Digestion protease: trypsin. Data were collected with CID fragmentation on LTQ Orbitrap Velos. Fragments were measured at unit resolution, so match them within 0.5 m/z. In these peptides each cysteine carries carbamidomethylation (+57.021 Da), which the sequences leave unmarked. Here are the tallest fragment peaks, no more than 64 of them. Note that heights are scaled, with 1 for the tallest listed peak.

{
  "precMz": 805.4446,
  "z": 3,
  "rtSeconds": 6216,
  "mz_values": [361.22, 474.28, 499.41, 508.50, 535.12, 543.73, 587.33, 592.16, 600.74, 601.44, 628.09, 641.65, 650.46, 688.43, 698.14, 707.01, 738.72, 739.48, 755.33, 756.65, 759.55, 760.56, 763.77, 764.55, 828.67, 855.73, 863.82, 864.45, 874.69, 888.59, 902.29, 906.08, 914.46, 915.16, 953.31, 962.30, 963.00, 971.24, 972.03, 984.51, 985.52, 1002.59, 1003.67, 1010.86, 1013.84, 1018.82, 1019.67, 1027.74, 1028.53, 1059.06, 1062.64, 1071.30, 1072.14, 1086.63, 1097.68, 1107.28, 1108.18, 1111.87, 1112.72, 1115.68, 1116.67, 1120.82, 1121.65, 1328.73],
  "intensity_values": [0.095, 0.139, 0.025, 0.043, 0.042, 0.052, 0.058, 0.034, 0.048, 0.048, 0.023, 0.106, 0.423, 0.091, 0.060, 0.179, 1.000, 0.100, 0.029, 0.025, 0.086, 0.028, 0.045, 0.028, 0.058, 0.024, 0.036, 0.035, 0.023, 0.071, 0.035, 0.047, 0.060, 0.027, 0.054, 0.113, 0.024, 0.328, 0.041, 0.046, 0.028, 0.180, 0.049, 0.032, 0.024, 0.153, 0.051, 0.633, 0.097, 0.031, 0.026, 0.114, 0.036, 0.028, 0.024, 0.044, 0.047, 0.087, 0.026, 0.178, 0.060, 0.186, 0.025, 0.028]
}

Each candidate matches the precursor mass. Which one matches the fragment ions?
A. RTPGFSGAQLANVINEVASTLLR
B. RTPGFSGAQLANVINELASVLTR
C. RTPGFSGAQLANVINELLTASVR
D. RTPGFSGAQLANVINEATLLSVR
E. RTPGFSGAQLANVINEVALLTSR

It's D: RTPGFSGAQLANVINEATLLSVR. b and y ions matched in the spectrum: 16 for A, 17 for B, 19 for C, 25 for D and 16 for E.

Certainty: very strong, 99%
Assignments: 361.22 -> y3, 474.28 -> y4, 587.33 -> y5, 688.43 -> y6, 759.55 -> y7, 888.59 -> y8, 1002.59 -> y9, 1115.68 -> y10, 1328.73 -> y12, 1086.63 -> b11, 543.73 -> b11^2+, 600.74 -> b12^2+, 650.46 -> b13^2+, 707.01 -> b14^2+, 828.67 -> b16^2+, 914.46 -> b18^2+, 971.24 -> b19^2+, 1027.74 -> b20^2+, 1071.30 -> b21^2+, 1097.68 -> y10-H2O, 641.65 -> b13-H2O^2+, 962.30 -> b19-H2O^2+, 1018.82 -> b20-H2O^2+, 1111.87 -> b22-H2O^2+, 1120.82 -> b22^2+ or y22-H2O^2+, 760.56 -> y7 M+1, 1003.67 -> y9 M+1, 1116.67 -> y10 M+1